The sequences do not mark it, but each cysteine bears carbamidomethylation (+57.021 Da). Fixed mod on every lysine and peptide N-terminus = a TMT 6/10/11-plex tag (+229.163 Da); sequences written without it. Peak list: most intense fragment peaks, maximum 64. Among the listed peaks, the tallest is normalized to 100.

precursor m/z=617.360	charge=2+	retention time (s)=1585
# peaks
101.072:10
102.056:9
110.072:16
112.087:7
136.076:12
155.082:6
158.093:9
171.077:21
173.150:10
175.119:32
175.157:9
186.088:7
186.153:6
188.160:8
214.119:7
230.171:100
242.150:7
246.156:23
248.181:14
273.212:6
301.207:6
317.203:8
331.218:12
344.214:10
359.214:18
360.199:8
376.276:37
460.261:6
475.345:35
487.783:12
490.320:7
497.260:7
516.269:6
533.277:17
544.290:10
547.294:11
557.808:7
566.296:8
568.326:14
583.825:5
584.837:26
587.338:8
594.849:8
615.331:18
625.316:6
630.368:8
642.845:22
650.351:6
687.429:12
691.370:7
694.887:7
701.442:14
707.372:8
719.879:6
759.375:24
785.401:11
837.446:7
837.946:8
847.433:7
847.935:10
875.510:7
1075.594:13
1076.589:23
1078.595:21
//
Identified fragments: 376.276 y1; 475.345 y2; 687.429 y4; 344.214 y4^2; 875.510 y6; 359.214 b1; 460.261 b2; 547.294 b3; 759.375 b5; 331.218 a1; 102.056 immonium E; 230.171 tag ion
Candidate peptides:
1. ETSPDVK (fairly high, 90%)
Modifications: only the fixed ones
Elemental formula: C48[13C]8H94N10[15N]2O18
Theoretical neutral mass: 1232.7018 Da
Cleavages seen: 5 of 6
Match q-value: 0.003
Precursor neutral mass: 1232.705 Da

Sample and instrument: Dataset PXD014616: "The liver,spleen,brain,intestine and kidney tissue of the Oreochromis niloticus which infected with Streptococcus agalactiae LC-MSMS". The sample originates from Oreochromis niloticus niloticus. Sample details: fraction: 5. Proteolytic enzyme: trypsin. Acquired on Q Exactive with HCD.